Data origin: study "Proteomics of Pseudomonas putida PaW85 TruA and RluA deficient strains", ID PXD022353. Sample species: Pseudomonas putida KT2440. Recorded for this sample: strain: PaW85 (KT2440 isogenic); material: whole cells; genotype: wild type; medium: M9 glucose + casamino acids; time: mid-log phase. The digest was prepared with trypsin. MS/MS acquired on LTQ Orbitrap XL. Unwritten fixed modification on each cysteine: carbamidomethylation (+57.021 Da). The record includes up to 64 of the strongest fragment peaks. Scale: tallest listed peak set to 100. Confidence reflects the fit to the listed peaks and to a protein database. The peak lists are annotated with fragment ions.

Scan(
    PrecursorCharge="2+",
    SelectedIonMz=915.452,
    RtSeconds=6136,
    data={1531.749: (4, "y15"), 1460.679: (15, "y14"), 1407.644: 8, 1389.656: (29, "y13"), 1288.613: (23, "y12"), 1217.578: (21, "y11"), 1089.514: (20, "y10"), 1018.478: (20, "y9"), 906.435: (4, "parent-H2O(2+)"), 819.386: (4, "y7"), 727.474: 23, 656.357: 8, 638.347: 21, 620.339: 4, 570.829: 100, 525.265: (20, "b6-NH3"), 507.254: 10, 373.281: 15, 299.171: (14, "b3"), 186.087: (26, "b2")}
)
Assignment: GQIAATAQAAQSEDELAR 99%
Modifications: none
Molecular formula: C74H124N24O30
Monoisotopic mass: 1828.8915 Da
Intensity explained: 51%
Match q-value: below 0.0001
Protein: Bifunctional glutamine synthetase adenylyltransferase/adenylyl-removing enzyme (glnE, Q88QZ4)
Precursor neutral mass: 1828.889 Da